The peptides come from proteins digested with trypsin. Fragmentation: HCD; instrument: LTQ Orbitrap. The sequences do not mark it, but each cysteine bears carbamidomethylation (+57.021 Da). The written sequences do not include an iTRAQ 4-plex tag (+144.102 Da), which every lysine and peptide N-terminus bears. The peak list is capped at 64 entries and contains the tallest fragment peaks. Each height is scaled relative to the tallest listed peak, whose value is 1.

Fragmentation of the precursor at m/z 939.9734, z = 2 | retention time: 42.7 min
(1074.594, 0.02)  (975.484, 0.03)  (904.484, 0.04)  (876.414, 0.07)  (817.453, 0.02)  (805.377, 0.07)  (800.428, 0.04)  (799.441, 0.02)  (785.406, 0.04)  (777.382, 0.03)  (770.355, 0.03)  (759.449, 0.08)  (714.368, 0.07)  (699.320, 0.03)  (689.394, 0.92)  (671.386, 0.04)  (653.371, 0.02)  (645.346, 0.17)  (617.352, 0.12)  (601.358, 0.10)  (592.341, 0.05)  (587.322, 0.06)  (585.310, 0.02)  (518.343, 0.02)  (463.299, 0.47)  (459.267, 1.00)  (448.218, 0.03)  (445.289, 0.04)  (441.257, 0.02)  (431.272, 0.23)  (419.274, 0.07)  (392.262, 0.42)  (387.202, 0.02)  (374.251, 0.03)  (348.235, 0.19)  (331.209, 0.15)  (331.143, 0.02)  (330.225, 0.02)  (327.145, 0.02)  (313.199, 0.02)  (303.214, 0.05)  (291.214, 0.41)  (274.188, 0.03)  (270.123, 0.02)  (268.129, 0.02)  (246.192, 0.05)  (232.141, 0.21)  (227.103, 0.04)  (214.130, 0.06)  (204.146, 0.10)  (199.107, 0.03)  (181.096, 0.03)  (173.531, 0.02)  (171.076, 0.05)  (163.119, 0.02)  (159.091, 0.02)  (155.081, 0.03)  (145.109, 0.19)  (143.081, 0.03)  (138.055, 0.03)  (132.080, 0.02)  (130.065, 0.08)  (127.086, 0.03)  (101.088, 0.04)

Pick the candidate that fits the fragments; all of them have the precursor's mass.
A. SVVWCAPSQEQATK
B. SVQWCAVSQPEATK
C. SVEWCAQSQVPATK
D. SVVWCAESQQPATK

Which one? B, SVQWCAVSQPEATK. The counts of b and y ions that match are 5 for A, 15 for B, 5 for C and 5 for D.

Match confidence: 90%
Fragment matches: {"145.109": "whole tag", "159.091": "immonium W", "199.107": "int PE-CO", "204.146": "a1", "227.103": "int PE", "232.141": "b1", "274.188": "y1-NH3", "291.214": "y1", "303.214": "a2", "313.199": "b2-H2O", "331.143": "int CAV", "331.209": "b2", "374.251": "y2-H2O", "392.262": "y2", "431.272": "a3", "441.257": "b3-H2O", "445.289": "y3-H2O", "459.267": "b3", "463.299": "y3", "592.341": "y4", "617.352": "a4", "645.346": "b4", "671.386": "y5-H2O", "689.394": "y5", "777.382": "a5", "799.441": "y6-H2O", "800.428": "y6-NH3", "805.377": "b5", "817.453": "y6", "876.414": "b6", "904.484": "y7", "975.484": "b7", "1074.594": "y9"}